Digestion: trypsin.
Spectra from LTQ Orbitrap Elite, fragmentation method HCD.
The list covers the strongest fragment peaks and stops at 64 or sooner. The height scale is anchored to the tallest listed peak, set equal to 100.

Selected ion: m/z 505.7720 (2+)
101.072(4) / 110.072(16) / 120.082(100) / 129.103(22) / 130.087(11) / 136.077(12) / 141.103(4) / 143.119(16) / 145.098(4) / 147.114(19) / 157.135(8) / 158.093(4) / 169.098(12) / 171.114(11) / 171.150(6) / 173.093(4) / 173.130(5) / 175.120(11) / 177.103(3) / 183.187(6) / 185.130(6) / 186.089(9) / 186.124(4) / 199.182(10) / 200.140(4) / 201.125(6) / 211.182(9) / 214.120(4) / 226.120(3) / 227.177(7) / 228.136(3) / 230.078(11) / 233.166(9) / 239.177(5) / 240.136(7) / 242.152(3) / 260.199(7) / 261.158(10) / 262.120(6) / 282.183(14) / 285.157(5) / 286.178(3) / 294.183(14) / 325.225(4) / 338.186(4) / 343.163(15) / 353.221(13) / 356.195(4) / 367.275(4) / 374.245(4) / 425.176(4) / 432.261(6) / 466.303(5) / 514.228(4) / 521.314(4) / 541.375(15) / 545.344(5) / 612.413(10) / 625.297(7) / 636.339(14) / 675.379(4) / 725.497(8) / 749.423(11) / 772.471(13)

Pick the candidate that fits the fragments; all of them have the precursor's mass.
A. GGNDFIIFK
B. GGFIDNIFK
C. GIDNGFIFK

B; GGFIDNIFK.

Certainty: 99%
Peak identities:
immonium F 120.08
y1-H2O 129.10
y1 147.11
int(IDN) 343.16
y2 294.18
y5 636.34
y1-NH3 130.09
y6 749.42
y4^2 261.16
b3 262.12
y4 521.31